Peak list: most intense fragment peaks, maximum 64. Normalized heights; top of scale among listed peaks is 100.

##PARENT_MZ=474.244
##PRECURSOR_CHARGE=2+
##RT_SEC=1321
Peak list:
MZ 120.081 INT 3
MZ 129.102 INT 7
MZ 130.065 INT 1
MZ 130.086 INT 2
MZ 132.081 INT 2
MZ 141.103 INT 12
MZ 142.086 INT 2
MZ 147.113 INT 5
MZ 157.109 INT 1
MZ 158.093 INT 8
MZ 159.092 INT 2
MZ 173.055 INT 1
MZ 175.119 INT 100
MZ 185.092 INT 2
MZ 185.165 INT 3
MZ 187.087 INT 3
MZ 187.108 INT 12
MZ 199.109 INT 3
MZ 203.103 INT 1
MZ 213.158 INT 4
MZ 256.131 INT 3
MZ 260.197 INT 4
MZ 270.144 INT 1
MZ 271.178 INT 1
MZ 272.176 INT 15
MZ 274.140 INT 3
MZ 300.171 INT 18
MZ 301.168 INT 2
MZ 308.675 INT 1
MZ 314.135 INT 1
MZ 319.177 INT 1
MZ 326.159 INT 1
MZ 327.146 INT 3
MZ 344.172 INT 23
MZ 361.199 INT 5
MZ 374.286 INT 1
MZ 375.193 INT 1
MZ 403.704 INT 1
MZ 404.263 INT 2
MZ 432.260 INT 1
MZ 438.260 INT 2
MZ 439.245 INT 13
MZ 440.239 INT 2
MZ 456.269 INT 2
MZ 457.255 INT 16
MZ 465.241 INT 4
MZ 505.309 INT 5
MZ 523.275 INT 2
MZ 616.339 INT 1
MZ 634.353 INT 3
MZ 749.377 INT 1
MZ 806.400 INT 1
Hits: {"[+27.9949]-LGDETTRK": 0.40}
Assigned peaks: 129.102 -> y1-H2O | 130.086 -> y1-NH3 | 142.086 -> b1 | 147.113 -> y1 | 199.109 -> b2 | 308.675 -> y5-H2O^2+ | 314.135 -> b3 | 375.193 -> y6^2+ | 403.704 -> y7^2+ | 404.263 -> y3 | 465.241 -> precursor-H2O^2+ | 505.309 -> y4 | 616.339 -> y5-H2O | 634.353 -> y5 | 749.377 -> y6 | 806.400 -> y7

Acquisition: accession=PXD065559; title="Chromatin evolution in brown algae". Sample details: organism: Undaria pinnatifida; medium: Provasoli enriched seawater; extract: acid-extracted histones, in-gel trypsin digest; method: Orbitrap Astral, data-dependent acquisition. Proteins were proteolysed with trypsin. The experiment used HCD for fragmentation.